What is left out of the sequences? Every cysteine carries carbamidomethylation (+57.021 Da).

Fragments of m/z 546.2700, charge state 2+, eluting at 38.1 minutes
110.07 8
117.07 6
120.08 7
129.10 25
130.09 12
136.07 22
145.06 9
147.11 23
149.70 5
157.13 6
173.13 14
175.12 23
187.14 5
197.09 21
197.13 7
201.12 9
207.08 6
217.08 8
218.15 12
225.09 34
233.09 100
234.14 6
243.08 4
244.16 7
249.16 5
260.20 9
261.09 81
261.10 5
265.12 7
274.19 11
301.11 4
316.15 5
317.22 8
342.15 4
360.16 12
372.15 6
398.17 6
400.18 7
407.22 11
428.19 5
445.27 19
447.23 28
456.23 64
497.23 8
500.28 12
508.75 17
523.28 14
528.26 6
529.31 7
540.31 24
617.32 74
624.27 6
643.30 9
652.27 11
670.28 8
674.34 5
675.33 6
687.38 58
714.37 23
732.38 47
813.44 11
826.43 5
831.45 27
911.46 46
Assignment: (+42.01)-M(+15.99)ATLGIDNAK
Match confidence: fairly high
Other candidates: nothing close
Molecular formula: C45H78N12O17S
Calculated monoisotopic mass: 1090.5329 Da
Precursor mass error: -6.8 ppm
Matched intensity: 38%
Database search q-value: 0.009
Protein match: Phage tail protein (Q9ES25)
Protein positions: 1-10
Labelled peaks:
233.09: a2
261.09: b2
617.32: y6
831.45: y8
129.10: y1-H2O
147.11: y1
197.09: b2-CH4SO
218.15: y2
130.09: y1-NH3
813.44: y8-H2O
407.22: y8-H2O^2
201.12: y2-NH3
400.18: internal GIDN
301.11: internal DNA
243.08: b2-H2O

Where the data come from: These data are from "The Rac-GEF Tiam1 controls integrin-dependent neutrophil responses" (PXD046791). Sample species: Mus musculus. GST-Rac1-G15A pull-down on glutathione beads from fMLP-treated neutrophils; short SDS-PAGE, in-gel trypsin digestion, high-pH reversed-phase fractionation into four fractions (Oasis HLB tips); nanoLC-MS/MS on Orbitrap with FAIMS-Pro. Experimental condition: material: neutrophils; treatment: fMLP; bait GST-Rac1-G15A; extract: GST-Rac1-G15A pull-down, high-pH reversed-phase fractions. The peptides result from digestion with trypsin. Instrument: Orbitrap Fusion Lumos (fragmentation by HCD).